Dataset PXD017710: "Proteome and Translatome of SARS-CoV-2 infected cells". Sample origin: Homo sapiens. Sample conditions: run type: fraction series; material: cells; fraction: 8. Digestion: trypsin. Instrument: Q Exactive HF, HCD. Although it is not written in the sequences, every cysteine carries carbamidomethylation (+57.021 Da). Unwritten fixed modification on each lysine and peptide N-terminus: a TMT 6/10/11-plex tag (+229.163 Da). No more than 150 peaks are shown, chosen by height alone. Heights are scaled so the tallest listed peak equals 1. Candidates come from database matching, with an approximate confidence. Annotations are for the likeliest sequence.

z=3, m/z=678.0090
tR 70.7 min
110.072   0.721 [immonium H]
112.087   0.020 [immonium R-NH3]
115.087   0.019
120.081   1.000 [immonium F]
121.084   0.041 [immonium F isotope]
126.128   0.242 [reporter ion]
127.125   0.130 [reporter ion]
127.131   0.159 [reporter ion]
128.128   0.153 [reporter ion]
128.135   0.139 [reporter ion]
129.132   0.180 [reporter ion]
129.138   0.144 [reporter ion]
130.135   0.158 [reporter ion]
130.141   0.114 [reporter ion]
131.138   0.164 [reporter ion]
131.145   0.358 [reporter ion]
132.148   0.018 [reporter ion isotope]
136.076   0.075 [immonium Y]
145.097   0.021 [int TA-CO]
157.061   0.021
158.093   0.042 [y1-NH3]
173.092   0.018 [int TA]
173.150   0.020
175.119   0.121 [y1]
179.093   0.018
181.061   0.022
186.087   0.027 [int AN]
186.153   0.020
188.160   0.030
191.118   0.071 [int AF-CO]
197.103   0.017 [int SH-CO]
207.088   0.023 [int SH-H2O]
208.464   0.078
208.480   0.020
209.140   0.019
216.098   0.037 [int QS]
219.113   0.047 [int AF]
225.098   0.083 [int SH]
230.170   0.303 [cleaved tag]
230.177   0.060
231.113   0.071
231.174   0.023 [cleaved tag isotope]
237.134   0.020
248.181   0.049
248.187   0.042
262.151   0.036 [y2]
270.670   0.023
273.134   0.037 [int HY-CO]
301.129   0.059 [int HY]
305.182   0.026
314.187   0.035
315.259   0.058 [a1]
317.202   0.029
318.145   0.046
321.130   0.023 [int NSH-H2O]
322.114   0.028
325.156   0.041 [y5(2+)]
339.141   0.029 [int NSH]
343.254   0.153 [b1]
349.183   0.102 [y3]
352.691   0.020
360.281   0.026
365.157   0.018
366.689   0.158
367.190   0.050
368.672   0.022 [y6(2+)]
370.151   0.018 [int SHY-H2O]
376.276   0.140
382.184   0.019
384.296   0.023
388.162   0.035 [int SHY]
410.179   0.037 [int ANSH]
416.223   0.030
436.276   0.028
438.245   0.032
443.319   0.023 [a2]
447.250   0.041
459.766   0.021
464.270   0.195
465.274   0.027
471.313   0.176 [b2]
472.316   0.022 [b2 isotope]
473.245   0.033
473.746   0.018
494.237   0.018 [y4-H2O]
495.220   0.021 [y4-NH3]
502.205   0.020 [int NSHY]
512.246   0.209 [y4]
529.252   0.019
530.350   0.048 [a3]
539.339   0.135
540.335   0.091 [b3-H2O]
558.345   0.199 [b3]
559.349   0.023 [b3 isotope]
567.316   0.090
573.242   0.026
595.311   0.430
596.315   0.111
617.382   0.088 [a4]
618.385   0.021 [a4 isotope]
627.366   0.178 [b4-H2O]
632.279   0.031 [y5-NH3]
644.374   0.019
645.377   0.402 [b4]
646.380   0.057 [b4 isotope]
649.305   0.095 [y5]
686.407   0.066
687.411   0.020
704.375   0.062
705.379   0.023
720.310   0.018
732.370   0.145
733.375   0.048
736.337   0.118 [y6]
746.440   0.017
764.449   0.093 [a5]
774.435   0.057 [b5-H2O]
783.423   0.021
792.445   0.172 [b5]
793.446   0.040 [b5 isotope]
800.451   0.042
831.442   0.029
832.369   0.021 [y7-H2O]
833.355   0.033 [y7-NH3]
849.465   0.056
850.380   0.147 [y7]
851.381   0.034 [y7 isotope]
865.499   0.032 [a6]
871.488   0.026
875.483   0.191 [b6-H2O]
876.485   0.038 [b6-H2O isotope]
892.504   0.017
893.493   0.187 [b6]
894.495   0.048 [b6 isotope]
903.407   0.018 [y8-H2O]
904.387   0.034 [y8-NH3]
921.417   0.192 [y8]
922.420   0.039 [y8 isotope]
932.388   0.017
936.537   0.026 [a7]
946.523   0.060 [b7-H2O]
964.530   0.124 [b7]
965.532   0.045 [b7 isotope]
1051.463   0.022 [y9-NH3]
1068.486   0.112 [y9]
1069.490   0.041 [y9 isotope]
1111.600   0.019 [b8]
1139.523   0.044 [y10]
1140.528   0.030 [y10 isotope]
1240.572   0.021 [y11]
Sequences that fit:
#1 LQSSFTAFANSHYSSR (prob. 99%)
Modifications: only the fixed ones
Formula: C87[13C]4H135N24[15N]O28
Calculated mass: 2031.0013 Da
Mass error: +1.9 ppm
Intensity explained: 75%
Bond coverage: 15 of 15
Protein: Sortilin-related receptor (SORL1, Q92673)
Location: 2165-2180
Taxon: Homo sapiens